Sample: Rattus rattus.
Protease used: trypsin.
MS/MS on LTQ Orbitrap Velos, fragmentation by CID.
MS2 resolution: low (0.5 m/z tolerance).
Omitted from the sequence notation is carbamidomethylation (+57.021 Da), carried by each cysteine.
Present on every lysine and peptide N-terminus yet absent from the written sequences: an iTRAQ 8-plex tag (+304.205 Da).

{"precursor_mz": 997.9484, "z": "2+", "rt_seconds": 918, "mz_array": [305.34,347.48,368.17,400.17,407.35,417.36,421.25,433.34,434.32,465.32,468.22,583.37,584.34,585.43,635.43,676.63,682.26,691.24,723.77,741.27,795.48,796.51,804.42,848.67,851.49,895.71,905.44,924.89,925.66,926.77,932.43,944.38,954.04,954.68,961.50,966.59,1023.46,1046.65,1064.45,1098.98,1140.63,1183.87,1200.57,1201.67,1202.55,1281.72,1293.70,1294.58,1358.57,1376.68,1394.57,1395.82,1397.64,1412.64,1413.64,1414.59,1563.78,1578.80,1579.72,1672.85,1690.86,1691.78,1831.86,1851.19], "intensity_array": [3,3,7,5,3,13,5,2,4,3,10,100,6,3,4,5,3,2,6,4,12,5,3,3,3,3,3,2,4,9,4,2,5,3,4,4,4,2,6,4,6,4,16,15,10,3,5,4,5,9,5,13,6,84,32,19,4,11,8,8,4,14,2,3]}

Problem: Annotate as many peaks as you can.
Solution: {"y4": 417.36, "y8": 804.42, "y11 +HVC": 1200.57, "y13 +PD": 1412.64, "b1 +Y": 468.22, "b2 +D": 583.37, "b4 +PD": 795.48, "b5 +H": 932.43, "b9": 1376.68, "b11 +SD": 1578.80, "y4-NH3": 400.17, "y13-H2O": 1394.57, "b9-H2O": 1358.57, "b2 M+1": 584.34, "b4 M+1": 796.51, "y11 M+1": 1201.67, "y13 M+1": 1413.64, "b11 M+1": 1579.72}

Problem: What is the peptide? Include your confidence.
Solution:
1. YDPDHVCNASDNAGR - 99%

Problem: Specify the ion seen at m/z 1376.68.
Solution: m/z 1376.68 is assigned as b9, that is, the first 9 residues (YDPDHVCNA), charge 1+.

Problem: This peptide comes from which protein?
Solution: Selenoprotein O (Selenoo, B2GVA1, Rattus norvegicus), residues 361 to 375; the same sequence is also encoded elsewhere (other genes: 1).